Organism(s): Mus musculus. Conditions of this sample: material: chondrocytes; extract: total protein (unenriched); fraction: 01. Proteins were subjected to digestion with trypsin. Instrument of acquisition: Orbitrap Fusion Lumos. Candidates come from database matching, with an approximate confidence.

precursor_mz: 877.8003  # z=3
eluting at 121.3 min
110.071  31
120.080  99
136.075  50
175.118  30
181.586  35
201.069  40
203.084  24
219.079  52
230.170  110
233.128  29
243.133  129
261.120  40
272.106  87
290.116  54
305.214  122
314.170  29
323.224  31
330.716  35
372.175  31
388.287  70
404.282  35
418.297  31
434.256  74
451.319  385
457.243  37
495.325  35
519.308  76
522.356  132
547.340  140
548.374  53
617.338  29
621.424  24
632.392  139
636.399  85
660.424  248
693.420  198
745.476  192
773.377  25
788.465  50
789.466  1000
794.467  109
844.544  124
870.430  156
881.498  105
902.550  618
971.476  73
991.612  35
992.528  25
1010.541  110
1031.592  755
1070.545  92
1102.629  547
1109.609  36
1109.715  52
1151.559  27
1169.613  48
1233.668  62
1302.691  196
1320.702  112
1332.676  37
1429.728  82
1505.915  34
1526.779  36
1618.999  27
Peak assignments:
  451.319 y1
  522.356 y2
  636.399 y3
  693.420 y4
  794.467 y5
  881.498 y6
  1010.541 y7
  1109.609 y8
  434.256 b1
  547.340 b2
  660.424 b3
  789.466 b4
  902.550 b5
  1031.592 b6
  1102.629 b7
  1233.668 b8
  1320.702 b9
  992.528 y7-H2O
  1302.691 b9-H2O
  201.069 MS-H2O internal
  203.084 AM internal
  219.079 MS internal
  243.133 LE internal
  272.106 AMS-H2O internal
  290.116 AMS internal
  314.170 LEA internal
  372.175 ELE internal
  305.214 whole tag
Peptide: [TMTpro]-ELLELEAMSMAVESTGNAK[TMTpro]
Certainty: secure, 99%
Matched intensity: 72%
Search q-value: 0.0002
Precursor neutral mass: 2630.379 Da
Likely also present: [TMTpro]-VDLLVFNPPYVVTPPEEVGSR [z=3] - y1 175.118, b2 519.308, b3 632.392, b4 745.476, y7 773.377, b5 844.544, y8 870.430, y9 971.476, b6 991.612, y10 1070.545, y11 1169.613, y12 1332.676, y13 1429.728, y14 1526.779